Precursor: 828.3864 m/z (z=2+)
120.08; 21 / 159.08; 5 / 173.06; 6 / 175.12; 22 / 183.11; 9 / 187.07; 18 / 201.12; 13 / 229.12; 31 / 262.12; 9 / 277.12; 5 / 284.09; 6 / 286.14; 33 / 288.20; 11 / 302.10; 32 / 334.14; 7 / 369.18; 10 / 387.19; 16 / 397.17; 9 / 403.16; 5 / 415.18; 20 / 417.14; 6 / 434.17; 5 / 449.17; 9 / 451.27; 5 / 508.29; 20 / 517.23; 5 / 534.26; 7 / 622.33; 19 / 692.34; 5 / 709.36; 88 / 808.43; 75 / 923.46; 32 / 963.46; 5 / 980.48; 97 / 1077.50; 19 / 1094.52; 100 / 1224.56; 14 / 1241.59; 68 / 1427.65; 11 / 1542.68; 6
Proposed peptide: LDGEFNGDVSNGYLR (0.99)
Modified residues: none | Molecular formula: C71H106N20O26 | Monoisotopic mass: 1654.7587 Da | Mass error: -0.3 ppm | Cleavages seen: 14 of 14 | Neutral mass: 1654.758 Da | Residues whose order the peaks leave open: none
Annotated peaks:
120.08; 21 F immonium / 159.08; 5 int(GE-CO) / 173.06; 6 int(DG) / 175.12; 22 y1 / 183.11; 9 ? / 187.07; 18 int(GE) / 201.12; 13 a2 / 229.12; 31 b2 / 262.12; 9 int(FN) / 277.12; 5 int(EF) / 284.09; 6 int(DGE-H2O) / 286.14; 33 b3 / 288.20; 11 y2 / 302.10; 32 int(DGE) / 334.14; 7 int(GEF) / 369.18; 10 ? / 387.19; 16 a4 / 397.17; 9 b4-H2O / 403.16; 5 ? / 415.18; 20 b4 / 417.14; 6 ? / 434.17; 5 int(FNGD) / 449.17; 9 int(DGEF) / 451.27; 5 y3 / 508.29; 20 y4 / 517.23; 5 ? / 534.26; 7 ? / 622.33; 19 y5 / 692.34; 5 y6-NH3 / 709.36; 88 y6 / 808.43; 75 y7 / 923.46; 32 y8 / 963.46; 5 y9-NH3 / 980.48; 97 y9 / 1077.50; 19 y10-NH3 / 1094.52; 100 y10 / 1224.56; 14 y11-NH3 / 1241.59; 68 y11 / 1427.65; 11 y13 / 1542.68; 6 y14

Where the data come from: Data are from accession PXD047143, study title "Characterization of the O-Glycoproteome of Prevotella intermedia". Species sampled: Prevotella intermedia ATCC 25611 = DSM 20706. The sample: strain: ATCC 25611. The peptides result from digestion with trypsin. Acquired on Orbitrap Fusion Lumos.